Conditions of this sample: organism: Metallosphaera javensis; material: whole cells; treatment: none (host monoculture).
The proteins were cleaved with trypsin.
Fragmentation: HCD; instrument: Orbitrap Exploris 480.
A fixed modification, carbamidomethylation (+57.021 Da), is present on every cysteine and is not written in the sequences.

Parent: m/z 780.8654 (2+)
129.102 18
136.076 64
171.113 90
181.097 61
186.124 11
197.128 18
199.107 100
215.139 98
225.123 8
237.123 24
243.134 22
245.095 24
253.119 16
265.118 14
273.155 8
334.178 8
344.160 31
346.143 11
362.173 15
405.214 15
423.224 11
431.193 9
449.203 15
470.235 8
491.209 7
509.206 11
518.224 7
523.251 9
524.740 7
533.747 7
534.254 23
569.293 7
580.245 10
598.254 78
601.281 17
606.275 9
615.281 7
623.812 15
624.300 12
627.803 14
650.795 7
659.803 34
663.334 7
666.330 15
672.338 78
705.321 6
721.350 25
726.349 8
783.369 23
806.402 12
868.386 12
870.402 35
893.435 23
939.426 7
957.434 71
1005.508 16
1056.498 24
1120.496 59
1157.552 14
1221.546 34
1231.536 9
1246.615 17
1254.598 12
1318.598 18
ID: ELPTYSSGKPM[Oxidation]TYA (high, 99%)
Formula: C69H105N15O24S
Cleavages seen: 9 of 13
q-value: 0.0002
Neutral mass: 1559.716 Da
Stretches of unproven order: E1-L2, P10-T12, Y13-A14
Assigned peaks: 136.076 is imm Y | 171.113 is internal-PT-CO | 181.097 is internal-PT-H2O | 186.124 is internal-GK | 199.107 is internal-PT | 215.139 is a2+ | 225.123 is b2-H2O+ | 237.123 is internal-TY-CO | 243.134 is b2+ | 245.095 is internal-PM[Oxidation] | 253.119 is y2+ | 265.118 is internal-TY | 273.155 is internal-SGK | 344.160 is internal-PTY-H2O | 346.143 is internal-PM[Oxidation]T | 362.173 is internal-PTY | 423.224 is b4-H2O+ | 449.203 is internal-PTYS | 509.206 is internal-PM[Oxidation]TY | 534.254 is y5-CH4SO+ | 580.245 is y5-H2O+ | 598.254 is y5+ | 627.803 is y12-CH4SO++ | 650.795 is y12-H2O++ | 659.803 is y12++ | 726.349 is y6+ | 783.369 is y7+ | 806.402 is y8-CH4SO+ | 870.402 is y8+ | 893.435 is y9-CH4SO+ | 939.426 is y9-H2O+ | 957.434 is y9+ | 1056.498 is y10-CH4SO+ | 1120.496 is y10+ | 1157.552 is y11-CH4SO+ | 1221.546 is y11+ | 1254.598 is y12-CH4SO+ | 1318.598 is y12+